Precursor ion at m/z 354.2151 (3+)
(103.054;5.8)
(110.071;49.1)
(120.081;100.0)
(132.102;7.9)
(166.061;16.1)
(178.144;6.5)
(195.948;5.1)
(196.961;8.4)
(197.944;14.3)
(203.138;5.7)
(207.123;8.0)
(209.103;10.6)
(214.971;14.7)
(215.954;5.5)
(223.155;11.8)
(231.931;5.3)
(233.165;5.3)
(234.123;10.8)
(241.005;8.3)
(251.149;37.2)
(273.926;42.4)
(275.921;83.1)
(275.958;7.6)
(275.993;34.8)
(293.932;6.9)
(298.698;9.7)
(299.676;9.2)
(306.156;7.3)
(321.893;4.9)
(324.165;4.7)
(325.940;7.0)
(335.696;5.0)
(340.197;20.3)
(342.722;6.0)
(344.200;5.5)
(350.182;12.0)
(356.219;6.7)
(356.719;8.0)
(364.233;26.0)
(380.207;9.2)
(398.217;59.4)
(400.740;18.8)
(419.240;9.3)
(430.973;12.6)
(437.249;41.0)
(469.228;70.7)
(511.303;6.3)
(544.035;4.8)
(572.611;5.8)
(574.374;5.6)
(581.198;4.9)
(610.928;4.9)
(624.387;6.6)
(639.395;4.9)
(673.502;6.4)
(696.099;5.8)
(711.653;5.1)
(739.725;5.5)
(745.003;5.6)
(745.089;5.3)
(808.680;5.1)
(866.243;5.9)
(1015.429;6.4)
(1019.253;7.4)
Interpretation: FLHLIPHAL
Match confidence: 99%
Mass error: +0.5 ppm
Bonds covered: 7 of 8
Source protein: Zinc transporter SLC39A7 (SLC39A7, Q92504)
Residues: 185-193
Measured neutral mass: 1059.623 Da
Order taken from the database: F1-L2
Peak assignments:
y1: 132.102
y2: 203.138
y3: 340.197
y4: 437.249
y7^2+: 400.740
b3: 398.217
b4: 511.303
b5: 624.387
y4-18: 419.240
b3-18: 380.207
a2: 233.165
internal PHA: 306.156
internal LHL: 364.233
imm. H: 110.071
imm. F: 120.081

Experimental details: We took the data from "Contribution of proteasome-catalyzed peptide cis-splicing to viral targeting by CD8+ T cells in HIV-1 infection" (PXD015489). organism=Homo sapiens. The sample: strain: C8166; material: T cell line cells; treatment: HIV-1 IIIB infection; extract: HLA class I-bound peptides (W6/32 immunoprecipitation). Measurement was carried out with no protease digestion. These spectra were measured on Orbitrap Fusion Lumos.